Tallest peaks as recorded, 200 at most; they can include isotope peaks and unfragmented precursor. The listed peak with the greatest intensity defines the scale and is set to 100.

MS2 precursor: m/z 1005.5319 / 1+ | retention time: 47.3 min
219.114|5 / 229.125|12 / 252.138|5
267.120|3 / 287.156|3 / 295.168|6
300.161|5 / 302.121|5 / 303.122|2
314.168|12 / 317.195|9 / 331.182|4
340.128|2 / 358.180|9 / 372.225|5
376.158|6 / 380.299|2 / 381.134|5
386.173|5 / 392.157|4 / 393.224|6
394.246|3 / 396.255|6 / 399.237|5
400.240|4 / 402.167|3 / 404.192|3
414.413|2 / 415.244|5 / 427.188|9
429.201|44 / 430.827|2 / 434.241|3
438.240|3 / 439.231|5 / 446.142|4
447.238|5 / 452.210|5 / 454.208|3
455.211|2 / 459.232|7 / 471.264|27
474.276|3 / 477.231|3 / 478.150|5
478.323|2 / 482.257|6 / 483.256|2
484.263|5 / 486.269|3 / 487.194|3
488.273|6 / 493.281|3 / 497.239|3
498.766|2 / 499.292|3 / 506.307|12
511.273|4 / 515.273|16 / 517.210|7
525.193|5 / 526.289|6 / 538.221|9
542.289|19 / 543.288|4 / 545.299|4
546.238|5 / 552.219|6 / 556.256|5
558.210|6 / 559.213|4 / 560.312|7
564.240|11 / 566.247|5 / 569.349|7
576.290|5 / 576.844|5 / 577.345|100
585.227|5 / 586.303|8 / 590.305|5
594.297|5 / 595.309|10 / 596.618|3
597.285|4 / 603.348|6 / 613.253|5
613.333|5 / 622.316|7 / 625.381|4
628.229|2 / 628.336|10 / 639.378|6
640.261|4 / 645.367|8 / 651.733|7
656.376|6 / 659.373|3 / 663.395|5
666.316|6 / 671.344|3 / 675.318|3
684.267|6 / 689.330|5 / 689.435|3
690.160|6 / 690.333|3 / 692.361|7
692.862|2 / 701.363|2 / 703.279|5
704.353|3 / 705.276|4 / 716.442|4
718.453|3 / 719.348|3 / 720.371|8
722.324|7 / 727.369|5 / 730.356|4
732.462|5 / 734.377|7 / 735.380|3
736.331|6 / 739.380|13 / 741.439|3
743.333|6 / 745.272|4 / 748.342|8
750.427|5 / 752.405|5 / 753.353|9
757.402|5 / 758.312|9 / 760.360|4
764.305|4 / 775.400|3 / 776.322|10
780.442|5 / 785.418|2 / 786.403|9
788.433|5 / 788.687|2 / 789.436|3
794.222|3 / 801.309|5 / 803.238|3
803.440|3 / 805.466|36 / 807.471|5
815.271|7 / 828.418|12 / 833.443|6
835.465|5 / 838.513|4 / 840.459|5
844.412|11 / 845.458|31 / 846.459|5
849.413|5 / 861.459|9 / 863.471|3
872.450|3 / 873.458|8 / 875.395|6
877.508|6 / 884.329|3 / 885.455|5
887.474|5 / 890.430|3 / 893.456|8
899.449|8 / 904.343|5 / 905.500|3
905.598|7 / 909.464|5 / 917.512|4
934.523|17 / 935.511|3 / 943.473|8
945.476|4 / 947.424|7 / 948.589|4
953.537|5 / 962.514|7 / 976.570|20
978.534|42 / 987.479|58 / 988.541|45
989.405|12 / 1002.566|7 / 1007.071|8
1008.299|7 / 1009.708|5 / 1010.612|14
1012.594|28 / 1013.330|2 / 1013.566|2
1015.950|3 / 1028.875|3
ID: AEIDLFRAA - confident
Mods: none
Molecular formula: C45H72N12O14
Monoisotopic mass: 1004.5291 Da
Precursor mass error: -4.4 ppm
Intensity explained: 27%
Bonds covered: 7 of 8
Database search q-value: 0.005
Protein: Kelch-like protein 26 (KLHL26, Q53HC5)
Taxon: Homo sapiens
Precursor neutral mass: 1004.525 Da
Assignments: y3 = 317.195, y5 = 577.345, y6 = 692.361, y7 = 805.466, y8 = 934.523, b3 = 314.168, b4 = 429.201, b5 = 542.289, b6 = 689.330, b7 = 845.458, y4-NH3 = 447.238, y5-NH3 = 560.312, y7-NH3 = 788.433, y8-NH3 = 917.512, b6-H2O = 671.344, b7-NH3 = 828.418, b8-NH3 = 899.449, precursor-NH3 = 988.541, b5 isotope = 543.288, b6 isotope = 690.333, y7-NH3 isotope = 789.436, b7 isotope = 846.459, y8 isotope = 935.511

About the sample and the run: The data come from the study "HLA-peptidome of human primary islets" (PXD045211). Sample source (organism): Homo sapiens. Sample details: material: pancreatic islets; clinical group: non-diabetic donor; treatment: none (untreated); extract: HLA class I-bound peptides (W6/32 immunoprecipitation). Was there a digestion step? No, the peptides were measured without protease treatment. Recorded on timsTOF SCP.